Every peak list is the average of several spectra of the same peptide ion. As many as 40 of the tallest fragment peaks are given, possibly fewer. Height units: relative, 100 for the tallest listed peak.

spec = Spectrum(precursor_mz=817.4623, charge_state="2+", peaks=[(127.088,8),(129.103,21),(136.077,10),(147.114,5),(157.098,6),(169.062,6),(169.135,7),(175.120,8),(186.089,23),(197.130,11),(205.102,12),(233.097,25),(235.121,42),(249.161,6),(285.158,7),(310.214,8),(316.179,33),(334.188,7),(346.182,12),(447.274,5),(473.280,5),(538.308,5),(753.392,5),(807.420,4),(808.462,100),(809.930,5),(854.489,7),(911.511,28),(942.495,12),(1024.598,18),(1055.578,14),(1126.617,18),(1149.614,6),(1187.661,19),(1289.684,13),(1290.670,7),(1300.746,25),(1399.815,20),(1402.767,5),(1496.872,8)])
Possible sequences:
1. HPVLYLGGGVINAPAR: 0.99
Monoisotopic mass: 1632.9100 Da; Explained intensity: 71%; Cleavages seen: 8 of 15; Residues the ladder does not order: G8-A15
Peaks accounted for:
129.10 int(GV-CO)
136.08 imm Y
157.10 int(GV)
169.14 int(PV-CO)
175.12 y1
186.09 int(NA)
197.13 int(PV)
235.12 b2
285.16 int(LGGG)
310.21 int(PVL)
316.18 b3-H2O
334.19 b3
447.27 b4
473.28 int(PVLY)
808.46 precursor-H2O 2+
854.49 y9
911.51 y10
1024.60 y11
1187.66 y12
1300.75 y13
1399.82 y14
1496.87 y15

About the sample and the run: Organism of origin: Escherichia coli. Acquired with HCD fragmentation.